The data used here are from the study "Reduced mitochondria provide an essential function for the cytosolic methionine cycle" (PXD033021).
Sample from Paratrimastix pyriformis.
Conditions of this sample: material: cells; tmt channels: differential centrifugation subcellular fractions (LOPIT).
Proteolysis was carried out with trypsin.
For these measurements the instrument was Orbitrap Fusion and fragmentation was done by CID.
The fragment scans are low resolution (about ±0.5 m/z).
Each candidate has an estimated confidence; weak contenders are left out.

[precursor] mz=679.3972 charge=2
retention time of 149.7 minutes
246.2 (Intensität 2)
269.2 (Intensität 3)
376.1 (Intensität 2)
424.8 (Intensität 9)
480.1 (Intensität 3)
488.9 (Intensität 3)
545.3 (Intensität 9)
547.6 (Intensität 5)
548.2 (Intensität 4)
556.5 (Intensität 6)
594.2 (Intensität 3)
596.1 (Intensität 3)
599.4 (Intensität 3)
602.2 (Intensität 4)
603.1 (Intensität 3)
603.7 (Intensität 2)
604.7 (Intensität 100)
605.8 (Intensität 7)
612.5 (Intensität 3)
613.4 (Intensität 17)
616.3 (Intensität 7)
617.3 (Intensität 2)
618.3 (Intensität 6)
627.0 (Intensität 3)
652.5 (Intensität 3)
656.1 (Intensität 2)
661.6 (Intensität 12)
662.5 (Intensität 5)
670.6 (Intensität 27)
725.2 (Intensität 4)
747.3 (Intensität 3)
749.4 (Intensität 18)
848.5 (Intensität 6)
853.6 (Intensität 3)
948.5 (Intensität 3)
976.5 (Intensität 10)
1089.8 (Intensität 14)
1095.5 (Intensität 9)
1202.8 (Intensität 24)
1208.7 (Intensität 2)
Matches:
* (+229.16)-FAGLMVQLLH (confidence 99%)
Elemental formula: C61[13C]4H105N14[15N]O14S
Calculated monoisotopic mass: 1356.7791 Da
Intensity explained: 31%
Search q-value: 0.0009
Matched peaks:
246.2 (Intensität 2) [n/a]
269.2 (Intensität 3) [y2]
376.1 (Intensität 2) [n/a]
424.8 (Intensität 9) [n/a]
480.1 (Intensität 3) [n/a]
488.9 (Intensität 3) [n/a]
545.3 (Intensität 9) [n/a]
547.6 (Intensität 5) [n/a]
548.2 (Intensität 4) [n/a]
556.5 (Intensität 6) [n/a]
594.2 (Intensität 3) [n/a]
596.1 (Intensität 3) [n/a]
599.4 (Intensität 3) [n/a]
602.2 (Intensität 4) [n/a]
603.1 (Intensität 3) [n/a]
603.7 (Intensität 2) [n/a]
604.7 (Intensität 100) [n/a]
605.8 (Intensität 7) [n/a]
612.5 (Intensität 3) [n/a]
613.4 (Intensität 17) [n/a]
616.3 (Intensität 7) [n/a]
617.3 (Intensität 2) [n/a]
618.3 (Intensität 6) [b4]
627.0 (Intensität 3) [n/a]
652.5 (Intensität 3) [n/a]
656.1 (Intensität 2) [n/a]
661.6 (Intensität 12) [n/a]
662.5 (Intensität 5) [n/a]
670.6 (Intensität 27) [p-H2O^2]
725.2 (Intensität 4) [n/a]
747.3 (Intensität 3) [n/a]
749.4 (Intensität 18) [b5]
848.5 (Intensität 6) [b6]
853.6 (Intensität 3) [y7]
948.5 (Intensität 3) [n/a]
976.5 (Intensität 10) [b7]
1089.8 (Intensität 14) [b8]
1095.5 (Intensität 9) [n/a]
1202.8 (Intensität 24) [b9]
1208.7 (Intensität 2) [n/a]